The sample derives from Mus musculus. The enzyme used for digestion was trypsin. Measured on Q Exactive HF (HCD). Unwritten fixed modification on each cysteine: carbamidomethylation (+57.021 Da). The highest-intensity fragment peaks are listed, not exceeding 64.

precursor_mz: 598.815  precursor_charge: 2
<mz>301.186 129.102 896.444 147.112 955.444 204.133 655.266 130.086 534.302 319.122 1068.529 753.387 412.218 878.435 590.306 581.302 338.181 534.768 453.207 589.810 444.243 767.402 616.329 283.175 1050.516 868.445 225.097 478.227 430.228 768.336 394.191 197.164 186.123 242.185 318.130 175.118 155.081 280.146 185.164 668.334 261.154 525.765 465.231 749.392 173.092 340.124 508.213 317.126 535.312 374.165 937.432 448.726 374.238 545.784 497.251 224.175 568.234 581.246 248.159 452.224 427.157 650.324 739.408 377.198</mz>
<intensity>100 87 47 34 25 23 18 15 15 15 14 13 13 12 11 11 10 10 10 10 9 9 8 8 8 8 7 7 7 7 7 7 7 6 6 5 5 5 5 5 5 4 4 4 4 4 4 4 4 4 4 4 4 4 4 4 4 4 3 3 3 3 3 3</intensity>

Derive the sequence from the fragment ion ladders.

The uncharged mass of the precursor at m/z 598.815 (2+) is 1195.615 Da.

From the C-terminus, the y series, with water plus one proton (19.018) as its origin:
y1 147.112: +128.094 = K
y2 204.133: +57.021 = G
y3 301.186: +97.053 = P
y4 430.228: +129.042 = E
y6 616.329: +186.101 = a gap that could be S + V
y7 753.387: +137.058 = H
y9 955.444: +202.057 = a gap that could be D + S
y10 1068.529: +113.085 = L/I
Between the last y ion and the whole peptide (MH+): 128.09 = K

Reading the b ions from the N-terminus, with a proton (1.007) as the start:
b2 242.185: +241.178 = a gap that could be K + L/I
b4 444.243: +202.058 = a gap that could be A + M, or D + S
b5 581.302: +137.059 = H
b6 668.334: +87.032 = S
b7 767.402: +99.068 = V
b8 896.444: +129.042 = E
b10 1050.516: +154.072 = a gap that could be G + P
What is left from the last b ion to MH+ less water: 128.10 = K

Reading, N- to C-terminus: KL(202.058 Da)HSVEPGK (unresolved stretches are given as masses). L is written for L/I.

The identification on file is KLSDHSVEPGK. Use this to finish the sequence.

202.058 Da is SD, whose residues add up to 202.059.
The whole peptide comes to 1195.620 Da, against 1195.615 measured.

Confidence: confident
Peaks accounted for:
y1-H2O 129.102
y1-NH3 130.086
y1 147.112
int PG 155.081
y2-H2O 186.123
y2 204.133
b2-H2O 224.175
int HS 225.097
b2 242.185
y3-H2O 283.175
y3 301.186
int SDH 340.124
y7++ 377.198
y4-H2O 412.218
int SDHS 427.157
y4 430.228
b4 444.243
b8++ 448.726
int LSDH 453.207
y9++ 478.227
b9++ 497.251
b10++ 525.765
y10++ 534.768
b5 581.302
prec-H2O++ 589.810
prec-NH3++ 590.306
y6 616.329
b6-H2O 650.324
b6 668.334
a7 739.408
b7-H2O 749.392
y7 753.387
b7 767.402
a8 868.445
b8-H2O 878.435
b8 896.444
y9-H2O 937.432
y9 955.444
b10 1050.516
y10 1068.529